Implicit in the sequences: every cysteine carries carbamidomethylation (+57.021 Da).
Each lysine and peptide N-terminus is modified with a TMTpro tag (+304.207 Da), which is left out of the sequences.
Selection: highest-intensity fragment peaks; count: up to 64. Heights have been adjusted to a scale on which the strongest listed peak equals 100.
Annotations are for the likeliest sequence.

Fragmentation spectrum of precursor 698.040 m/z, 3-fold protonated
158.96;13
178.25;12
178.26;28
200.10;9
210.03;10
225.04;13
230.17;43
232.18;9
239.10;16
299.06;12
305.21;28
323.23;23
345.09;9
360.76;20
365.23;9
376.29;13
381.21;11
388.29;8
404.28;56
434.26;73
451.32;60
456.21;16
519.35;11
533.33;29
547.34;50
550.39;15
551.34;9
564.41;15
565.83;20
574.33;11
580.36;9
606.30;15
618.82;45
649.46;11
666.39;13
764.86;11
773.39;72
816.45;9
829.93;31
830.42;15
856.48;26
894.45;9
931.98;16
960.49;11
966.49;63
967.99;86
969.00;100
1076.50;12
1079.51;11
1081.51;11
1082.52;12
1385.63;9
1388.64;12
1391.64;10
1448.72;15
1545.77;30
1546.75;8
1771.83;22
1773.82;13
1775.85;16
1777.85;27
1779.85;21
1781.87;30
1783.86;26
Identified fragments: none made
Putative peptide: unassigned

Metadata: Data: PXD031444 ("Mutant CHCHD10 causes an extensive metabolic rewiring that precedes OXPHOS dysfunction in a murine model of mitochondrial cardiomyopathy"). The specimen is from Mus musculus. The sample: material: heart. Digestion: trypsin. Fragmentation by HCD; spectra measured on Orbitrap Fusion Lumos.